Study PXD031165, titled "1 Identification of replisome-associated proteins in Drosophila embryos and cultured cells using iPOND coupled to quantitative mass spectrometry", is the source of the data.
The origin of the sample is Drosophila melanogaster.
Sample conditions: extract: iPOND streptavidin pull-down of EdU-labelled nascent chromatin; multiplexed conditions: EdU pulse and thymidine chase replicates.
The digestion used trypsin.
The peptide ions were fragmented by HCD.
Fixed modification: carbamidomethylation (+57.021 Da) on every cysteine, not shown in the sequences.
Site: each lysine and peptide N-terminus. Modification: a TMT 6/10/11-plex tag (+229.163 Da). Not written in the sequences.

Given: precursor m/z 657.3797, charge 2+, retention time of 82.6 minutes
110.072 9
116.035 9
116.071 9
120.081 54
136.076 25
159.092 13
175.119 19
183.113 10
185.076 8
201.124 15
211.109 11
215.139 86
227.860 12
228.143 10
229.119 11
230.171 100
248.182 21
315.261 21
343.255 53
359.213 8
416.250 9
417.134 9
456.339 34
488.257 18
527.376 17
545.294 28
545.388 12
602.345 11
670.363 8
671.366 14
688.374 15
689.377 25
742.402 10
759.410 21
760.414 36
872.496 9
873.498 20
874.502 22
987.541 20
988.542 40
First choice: EELSALNIPV (0.99)
PTMs: only the fixed ones | Calculated mass: 1312.7441 Da | Matched intensity: 30% | Source protein: H/ACA ribonucleoprotein complex subunit 2 (NHP2, Q9V3U2) | Protein positions: 151-160 | Organism: Drosophila melanogaster
Fragment assignments:
215.139,y2
230.171,intact tag
359.213,b1
488.257,b2
670.363,b4-H2O
688.374,b4
759.410,b5
872.496,b6